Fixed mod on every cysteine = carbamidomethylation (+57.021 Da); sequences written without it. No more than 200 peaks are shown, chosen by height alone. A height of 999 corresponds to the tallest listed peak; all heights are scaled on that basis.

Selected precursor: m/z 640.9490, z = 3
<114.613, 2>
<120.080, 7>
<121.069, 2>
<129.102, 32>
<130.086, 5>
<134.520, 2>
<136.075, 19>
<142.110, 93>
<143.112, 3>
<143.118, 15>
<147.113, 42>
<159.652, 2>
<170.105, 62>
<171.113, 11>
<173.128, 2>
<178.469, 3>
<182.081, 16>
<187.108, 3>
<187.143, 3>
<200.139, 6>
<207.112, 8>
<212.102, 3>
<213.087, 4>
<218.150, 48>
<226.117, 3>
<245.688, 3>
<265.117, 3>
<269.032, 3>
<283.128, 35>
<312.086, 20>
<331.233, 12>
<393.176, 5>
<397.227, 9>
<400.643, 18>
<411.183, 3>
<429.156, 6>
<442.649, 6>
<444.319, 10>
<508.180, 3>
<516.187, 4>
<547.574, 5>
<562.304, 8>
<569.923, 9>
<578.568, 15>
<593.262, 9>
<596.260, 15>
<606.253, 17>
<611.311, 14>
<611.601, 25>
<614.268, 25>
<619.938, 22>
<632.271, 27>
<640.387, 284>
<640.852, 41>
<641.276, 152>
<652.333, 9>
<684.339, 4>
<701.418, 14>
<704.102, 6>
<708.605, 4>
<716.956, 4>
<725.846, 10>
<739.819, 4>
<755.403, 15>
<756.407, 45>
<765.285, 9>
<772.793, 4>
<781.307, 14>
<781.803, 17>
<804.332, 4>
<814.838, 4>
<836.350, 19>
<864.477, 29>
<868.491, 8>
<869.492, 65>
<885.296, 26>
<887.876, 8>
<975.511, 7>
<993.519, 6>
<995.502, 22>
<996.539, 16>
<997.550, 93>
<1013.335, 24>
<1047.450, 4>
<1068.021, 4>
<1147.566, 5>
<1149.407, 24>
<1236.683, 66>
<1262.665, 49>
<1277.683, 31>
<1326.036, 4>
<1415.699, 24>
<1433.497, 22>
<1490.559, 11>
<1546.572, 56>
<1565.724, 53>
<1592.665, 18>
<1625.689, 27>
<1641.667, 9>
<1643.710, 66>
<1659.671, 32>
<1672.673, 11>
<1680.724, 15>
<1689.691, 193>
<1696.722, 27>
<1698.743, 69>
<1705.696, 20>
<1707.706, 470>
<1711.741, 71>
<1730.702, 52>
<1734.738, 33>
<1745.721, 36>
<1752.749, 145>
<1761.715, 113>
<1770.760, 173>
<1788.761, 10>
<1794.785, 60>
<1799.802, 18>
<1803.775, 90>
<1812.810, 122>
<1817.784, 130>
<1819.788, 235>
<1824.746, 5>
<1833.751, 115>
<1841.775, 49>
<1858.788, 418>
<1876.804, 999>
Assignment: TLNDM(ox)RQEYEQLIAK plus an iron(III) ion in place of three protons (+52.911 Da), site not determined, probability 40%
Precursor neutral mass: 1919.825 Da
Matched peaks: 129.102 y1-H2O, 130.086 y1-NH3, 136.075 imm(Y), 147.113 y1, 187.143 a2, 200.139 y2-H2O, 218.150 y2, 331.233 y3, 444.319 y4, 701.418 y6, 864.477 y7, 975.511 y8-H2O, 993.519 y8, 1277.683 y10, 1592.665 y12, 1819.788 y14

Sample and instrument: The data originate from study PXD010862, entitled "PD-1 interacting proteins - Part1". Organism of origin: Mus musculus. Sample conditions: material: CD4+ effector T cells; extract: Strep-Tactin affinity purification of PD-1 complexes. Digested with trypsin. Acquisition was done on Orbitrap Fusion Lumos. Processing: isotope clusters collapsed and converted to charge 1; other peaks left as measured.